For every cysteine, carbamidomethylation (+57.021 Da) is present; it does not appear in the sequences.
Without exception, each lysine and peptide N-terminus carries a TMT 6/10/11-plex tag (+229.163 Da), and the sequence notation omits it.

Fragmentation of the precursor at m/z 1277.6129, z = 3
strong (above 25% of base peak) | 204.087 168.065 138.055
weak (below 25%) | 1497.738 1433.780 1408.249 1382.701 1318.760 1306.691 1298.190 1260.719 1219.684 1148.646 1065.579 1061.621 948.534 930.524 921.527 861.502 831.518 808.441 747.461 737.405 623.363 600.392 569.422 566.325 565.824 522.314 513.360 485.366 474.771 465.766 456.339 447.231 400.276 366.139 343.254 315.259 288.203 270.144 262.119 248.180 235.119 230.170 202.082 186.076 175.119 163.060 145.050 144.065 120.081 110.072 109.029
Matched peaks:
m/z 175.119: y1
m/z 288.203: y2
m/z 522.314: y4
m/z 623.363: y5
m/z 737.405: y6
m/z 808.441: y7
m/z 921.527: y8
m/z 1065.579: y10
m/z 343.254: b1
m/z 400.276: b2
m/z 513.360: b3
m/z 600.392: b4
m/z 747.461: b5
m/z 861.502: b6
m/z 948.534: b7
m/z 1061.621: b8
m/z 1148.646: b9
m/z 1219.684: b10
m/z 1318.760: b11
m/z 1433.780: b12
m/z 930.524: b7-H2O
m/z 315.259: a1
m/z 485.366: a3
m/z 138.055: ox HexNAc fragment
m/z 144.065: ox HexNAc fragment
m/z 168.065: ox HexNAc-2H2O
m/z 186.076: ox HexNAc-H2O
m/z 204.087: ox HexNAc
m/z 366.139: ox HexHexNAc
m/z 1306.691: Y0++
m/z 1408.249: Y1++
m/z 202.082: internal NS
m/z 235.119: internal PH
m/z 262.119: internal FN
m/z 110.072: immonium H
m/z 120.081: immonium F
m/z 230.170: cleaved tag
Peptide call: LGLSFNSISAVDN(+1216.42)GSLANTPHLR as its M+2 isotope
Reliability: fairly confident, 90%
Could also be: none in contention
Mods: an N-glycan of composition HexNAc2Hex5 on N13 | Theoretical neutral mass: 3827.8150 Da | Matched intensity: 87% | Backbone bonds with an ion: 20 of 22 | Neutral mass: 3829.817 Da (M+2 peak) | Order not fixed by the main ion series: G14-S15, P20-H21

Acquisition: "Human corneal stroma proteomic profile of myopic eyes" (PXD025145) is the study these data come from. Sample organism: Homo sapiens. Recorded for this sample: run type: fraction series; material: corneal stroma tissue (surgical lenticule); clinical group: myopia; tmt channels: low myopia (3 pools) and high myopia (3 pools); fraction: fraction 14. Digestion was done with trypsin. Which instrument and fragmentation? Q Exactive and HCD.